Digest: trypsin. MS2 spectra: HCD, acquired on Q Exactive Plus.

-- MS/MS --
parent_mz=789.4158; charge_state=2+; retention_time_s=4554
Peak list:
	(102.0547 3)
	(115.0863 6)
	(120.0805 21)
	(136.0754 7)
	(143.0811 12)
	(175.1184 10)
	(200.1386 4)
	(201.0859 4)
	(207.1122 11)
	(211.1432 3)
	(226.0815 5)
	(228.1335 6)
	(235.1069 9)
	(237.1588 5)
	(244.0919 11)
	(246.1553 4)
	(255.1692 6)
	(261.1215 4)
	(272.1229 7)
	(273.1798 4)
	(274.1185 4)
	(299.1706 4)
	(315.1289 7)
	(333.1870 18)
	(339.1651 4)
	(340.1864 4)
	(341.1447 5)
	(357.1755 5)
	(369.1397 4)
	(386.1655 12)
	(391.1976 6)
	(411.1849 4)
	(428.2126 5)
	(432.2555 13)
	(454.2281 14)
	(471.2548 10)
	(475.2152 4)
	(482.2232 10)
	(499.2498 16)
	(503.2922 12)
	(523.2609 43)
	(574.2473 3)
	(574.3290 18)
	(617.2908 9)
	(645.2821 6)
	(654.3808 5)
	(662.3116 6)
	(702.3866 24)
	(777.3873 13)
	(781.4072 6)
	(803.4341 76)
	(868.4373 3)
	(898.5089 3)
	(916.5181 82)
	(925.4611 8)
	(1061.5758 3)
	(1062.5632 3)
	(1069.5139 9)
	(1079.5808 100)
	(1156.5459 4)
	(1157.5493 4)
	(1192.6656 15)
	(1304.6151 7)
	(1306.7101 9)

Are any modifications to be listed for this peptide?
No, none.

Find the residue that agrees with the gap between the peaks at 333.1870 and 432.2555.
With a residue mass of 99.0684, valine (V) matches the gap of 99.0685.

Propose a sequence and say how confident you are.
- AAENLYLTQAAVSAR: 99%

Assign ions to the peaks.
mz,ion
1079.5808,y10+
916.5181,y9+
803.4341,y8+
702.3866,y7+
574.3290,y6+
333.1870,y3+
499.2498,b5+
1192.6656,y11+
432.2555,y4+
143.0811,b2+
386.1655,b4+
503.2922,y5+
244.0919,int(EN)
471.2548,a5+
482.2232,b5-NH3+
175.1184,y1+
1306.7101,y12+
136.0754,immonium Y
315.1289,int(AEN)
272.1229,b3+
391.1976,int(NLY)
115.0863,a2+
228.1335,int(NL)
662.3116,b6+
645.2821,b6-NH3+
428.2126,int(AENL)
226.0815,int(EN-H2O)
357.1755,int(ENL)
200.1386,int(NL-CO)
201.0859,int(AE)
369.1397,b4-NH3+
246.1553,y2+
339.1651,int(ENL-H2O)
102.0547,immonium E
1061.5758,y10-H2O+
1062.5632,y10-NH3+
898.5089,y9-H2O+

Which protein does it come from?
Transcriptional regulator, LysR family (VC_A1020, Q9KKT0), residues 33 to 47.